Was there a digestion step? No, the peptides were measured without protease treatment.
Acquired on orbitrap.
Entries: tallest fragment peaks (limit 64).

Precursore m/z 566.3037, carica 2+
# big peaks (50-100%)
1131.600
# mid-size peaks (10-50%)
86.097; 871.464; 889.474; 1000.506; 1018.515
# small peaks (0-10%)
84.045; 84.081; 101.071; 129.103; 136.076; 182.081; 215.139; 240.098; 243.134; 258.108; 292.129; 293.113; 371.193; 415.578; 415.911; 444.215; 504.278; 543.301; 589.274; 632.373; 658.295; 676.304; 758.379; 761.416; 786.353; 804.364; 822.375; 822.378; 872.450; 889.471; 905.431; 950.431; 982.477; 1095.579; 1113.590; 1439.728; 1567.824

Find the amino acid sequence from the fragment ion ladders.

The precursor's neutral mass is 1130.593 Da, given m/z 566.3037 and charge 2+.

The y series goes from the C-terminus, and its starting value is water plus a proton (19.018):
y? 504.278: +485.260 = an unresolved gap
y? 632.373: +128.095 = K
y? 761.416: +129.043 = E
y? 889.474: +128.058 = Q
y? 1018.515: +129.041 = E
Step from the final y ion to the whole peptide (MH+): 113.09 = L/I

Reading the b ions from the N-terminus, with a proton (1.007) as the start:
b2 243.134: +242.127 = perhaps E + L/I, or K + N (order unknown)
b3 371.193: +128.059 = Q
b? 871.464: +500.271 = an unresolved gap
b? 1000.506: +129.042 = E
Delta (MH+ - H2O - last b): 113.08 = L/I

The complement of y 504.278 lies 243.13 from b 871.464: perhaps D + K, or R + S (order unknown)

From these steps alone: LEQEK[243.13 Da]EL. Leu and Ile weigh the same, so both are written L.

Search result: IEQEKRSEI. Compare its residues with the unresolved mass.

Gap 243.13 -> RS (243.133)
The peptide's calculated mass is 1130.593 Da.

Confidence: very high, 99%
Fragment annotation:
| m/z | ion |
|---|---|
| 504.278 | y4 |
| 632.373 | y5 +K |
| 761.416 | y6 +E |
| 889.474 | y7 +Q |
| 1018.515 | y8 +E |
| 243.134 | b2 +IE |
| 371.193 | b3 +Q |
| 871.464 | b7 |
| 1000.506 | b8 +E |
| 872.450 | y7-NH3 |
| 215.139 | a2 |
| 1131.600 | precursor |
| 240.098 | int EQ-H2O |
| 258.108 | int EQ |
| 84.045 | imm(E-H2O) |
| 84.081 | imm(K-NH3) |
| 86.097 | imm(L/I) |
| 101.071 | imm(Q) |